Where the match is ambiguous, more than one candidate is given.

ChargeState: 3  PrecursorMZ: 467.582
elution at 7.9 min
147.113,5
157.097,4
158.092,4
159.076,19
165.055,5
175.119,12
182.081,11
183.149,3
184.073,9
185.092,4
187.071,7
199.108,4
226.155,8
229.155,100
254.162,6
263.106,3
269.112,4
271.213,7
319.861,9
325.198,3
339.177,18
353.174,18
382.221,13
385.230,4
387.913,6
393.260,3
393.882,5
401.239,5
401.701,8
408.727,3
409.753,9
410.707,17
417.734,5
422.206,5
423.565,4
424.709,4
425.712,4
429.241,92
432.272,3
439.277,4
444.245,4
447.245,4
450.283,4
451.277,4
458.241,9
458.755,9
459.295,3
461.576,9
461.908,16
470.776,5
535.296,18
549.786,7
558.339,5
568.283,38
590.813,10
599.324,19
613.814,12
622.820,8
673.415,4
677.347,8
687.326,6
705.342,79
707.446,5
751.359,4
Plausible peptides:
#1 DAQERSRAALQR: 90%
Elemental formula: C55H97N23O20
Monoisotopic mass: 1399.7280 Da
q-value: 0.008
Protein match: E3 ubiquitin-protein ligase ARIH1 (ARIH1, Q9Y4X5)
Protein positions: 402-413
Taxon: Homo sapiens
Precursor neutral mass: 1399.724 Da
Stretches of unproven order: Q3-R5, S6-R7, A8-L10
Annotation: 158.09 (y_1-NH3), 159.08 (a_2), 175.12 (y_1), 187.07 (b_2), 401.24 (y_7^2+), 422.21 (b_7^2+), 429.24 (y_11^3+), 461.58 (precursor-H2O^3+), 461.91 (precursor-NH3^3+), 470.78 (y_8-NH3^2+), 535.30 (y_9-NH3^2+), 549.79 (b_10^2+), 558.34 (y_5), 599.32 (y_10-NH3^2+), 613.81 (b_11^2+)

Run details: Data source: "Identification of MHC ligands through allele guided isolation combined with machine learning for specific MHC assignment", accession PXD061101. The sample comes from Homo sapiens. Recorded for this sample: strain: LP-1; material: cell line MHC class I immunopeptides; extract: 50% acetonitrile C18 elution. Digestion protocol: none (no protease). The measurements used Q Exactive as the mass spectrometer and HCD for fragmentation.